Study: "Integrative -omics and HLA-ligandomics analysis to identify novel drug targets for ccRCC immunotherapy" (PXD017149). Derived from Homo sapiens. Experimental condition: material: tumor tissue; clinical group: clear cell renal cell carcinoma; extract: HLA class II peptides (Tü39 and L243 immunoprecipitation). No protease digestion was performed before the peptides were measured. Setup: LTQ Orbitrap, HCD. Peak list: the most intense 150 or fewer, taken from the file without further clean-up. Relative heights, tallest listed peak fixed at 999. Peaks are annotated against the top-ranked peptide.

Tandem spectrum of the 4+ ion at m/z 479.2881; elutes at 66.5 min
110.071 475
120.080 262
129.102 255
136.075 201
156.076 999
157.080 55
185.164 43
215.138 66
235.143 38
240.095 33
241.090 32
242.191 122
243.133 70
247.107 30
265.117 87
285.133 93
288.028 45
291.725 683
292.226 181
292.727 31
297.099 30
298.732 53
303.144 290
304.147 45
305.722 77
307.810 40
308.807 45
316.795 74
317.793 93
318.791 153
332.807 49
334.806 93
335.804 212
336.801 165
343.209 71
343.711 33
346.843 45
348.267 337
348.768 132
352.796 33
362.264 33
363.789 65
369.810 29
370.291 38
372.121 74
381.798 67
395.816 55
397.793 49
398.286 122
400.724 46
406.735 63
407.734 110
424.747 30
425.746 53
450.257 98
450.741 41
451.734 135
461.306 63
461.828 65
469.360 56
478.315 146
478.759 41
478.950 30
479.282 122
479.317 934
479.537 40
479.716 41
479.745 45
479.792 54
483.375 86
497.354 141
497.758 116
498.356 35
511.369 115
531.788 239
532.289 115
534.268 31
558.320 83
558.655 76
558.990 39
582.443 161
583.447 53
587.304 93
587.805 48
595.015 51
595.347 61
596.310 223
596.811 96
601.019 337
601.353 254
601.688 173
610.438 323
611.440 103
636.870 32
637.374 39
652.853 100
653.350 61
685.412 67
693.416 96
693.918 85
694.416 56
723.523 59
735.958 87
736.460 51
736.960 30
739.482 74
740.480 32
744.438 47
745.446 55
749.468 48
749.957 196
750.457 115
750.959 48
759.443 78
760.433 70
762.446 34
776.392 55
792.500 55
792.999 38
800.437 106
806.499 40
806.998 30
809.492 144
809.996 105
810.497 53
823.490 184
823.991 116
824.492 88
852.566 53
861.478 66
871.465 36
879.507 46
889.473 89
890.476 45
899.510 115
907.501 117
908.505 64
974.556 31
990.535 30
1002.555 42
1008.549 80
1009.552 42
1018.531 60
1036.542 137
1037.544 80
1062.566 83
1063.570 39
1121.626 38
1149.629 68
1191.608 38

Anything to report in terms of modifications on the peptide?
Negative.

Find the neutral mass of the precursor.
It comes to 1913.123 Da, via (m/z − 1.00728) × 4.

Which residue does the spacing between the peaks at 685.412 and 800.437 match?
Observed 115.025, residue mass 115.027, matched to aspartate (D).

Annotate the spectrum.
156.076  y1
303.144  y2
685.412  y5
343.209  y5++
800.437  y6
400.724  y6++
899.510  y7
450.257  y7++
1062.566  y8
531.788  y8++
1191.608  y9
596.310  y9++
652.853  y10++
558.320  y13+++
601.019  y14+++
398.286  b3
511.369  b4
610.438  b5
305.722  b5++
723.523  b6
362.264  b6++
852.566  b7
693.416  b11++
749.957  b12++
806.499  b13++
285.133  y2-H2O
587.304  y9-H2O++
370.291  a3
483.375  a4
582.443  a5
215.138  internal IE-CO
243.133  internal IE
497.354  internal KRIV
534.268  internal YVDR
110.071  immonium H
120.080  immonium F
136.075  immonium Y
157.080  y1 isotope
304.147  y2 isotope
343.711  y5++ isotope
498.356  internal KRIV isotope
532.289  y8++ isotope
558.655  y13+++ isotope
558.990  y13+++ 2nd isotope
583.447  a5 isotope
587.805  y9-H2O++ isotope
596.811  y9++ isotope
601.353  y14+++ isotope
601.688  y14+++ 2nd isotope
611.440  b5 isotope
653.350  y10++ isotope
693.918  b11++ isotope
694.416  b11++ 2nd isotope
750.457  b12++ isotope
750.959  b12++ 2nd isotope
806.998  b13++ isotope
1063.570  y8 isotope

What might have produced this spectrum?
LKRIVIEYVDRIIFH (secure)